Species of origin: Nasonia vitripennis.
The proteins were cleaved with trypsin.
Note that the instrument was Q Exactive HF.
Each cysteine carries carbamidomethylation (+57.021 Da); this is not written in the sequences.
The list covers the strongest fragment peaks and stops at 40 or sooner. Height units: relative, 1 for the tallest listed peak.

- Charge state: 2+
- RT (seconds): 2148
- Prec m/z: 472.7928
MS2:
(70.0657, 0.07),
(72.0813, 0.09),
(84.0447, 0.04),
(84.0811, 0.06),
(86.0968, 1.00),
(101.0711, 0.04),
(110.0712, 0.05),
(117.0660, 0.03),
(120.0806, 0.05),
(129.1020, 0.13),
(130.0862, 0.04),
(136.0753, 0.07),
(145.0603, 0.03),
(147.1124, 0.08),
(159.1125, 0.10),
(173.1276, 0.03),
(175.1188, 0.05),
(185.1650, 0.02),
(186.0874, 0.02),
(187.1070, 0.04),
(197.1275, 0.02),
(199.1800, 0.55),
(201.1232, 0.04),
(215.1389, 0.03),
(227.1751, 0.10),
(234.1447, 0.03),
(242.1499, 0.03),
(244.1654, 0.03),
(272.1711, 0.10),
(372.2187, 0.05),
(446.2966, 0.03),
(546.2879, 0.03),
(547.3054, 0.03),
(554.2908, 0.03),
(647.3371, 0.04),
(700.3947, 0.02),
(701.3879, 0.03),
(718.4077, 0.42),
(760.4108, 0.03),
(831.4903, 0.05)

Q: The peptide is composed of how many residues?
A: It has 9 residues.

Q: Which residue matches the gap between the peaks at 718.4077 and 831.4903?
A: The gap amounts to 113.0826; the matching residue is leucine or isoleucine (L/I) at residue mass 113.0841.

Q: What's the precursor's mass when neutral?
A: The expression (m/z − 1.00728) × 2 evaluates to 943.571 Da.

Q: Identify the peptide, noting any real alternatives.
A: IIGSQSLVK - 99%

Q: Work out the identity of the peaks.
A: 72.0813 is imm V, 84.0447 is imm Q-NH3, 84.0811 is imm K-NH3, 86.0968 is imm L/I, 101.0711 is imm Q, 117.0660 is int(GS-CO), 129.1020 is y1-H2O, 130.0862 is y1-NH3, 145.0603 is int(GS), 147.1124 is y1, 173.1276 is int(SL-CO), 199.1800 is a2, 201.1232 is int(SL), 215.1389 is y4-NH3^2, 227.1751 is b2, 446.2966 is y4, 700.3947 is y7-H2O, 701.3879 is y7-NH3, 718.4077 is y7, 831.4903 is y8

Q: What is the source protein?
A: Delta(3,5)-Delta(2,4)-dienoyl-CoA isomerase, mitochondrial (A0A7M7QM24), residues 217 to 225; number of other genes with the same peptide: 3.

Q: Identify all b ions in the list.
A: b2.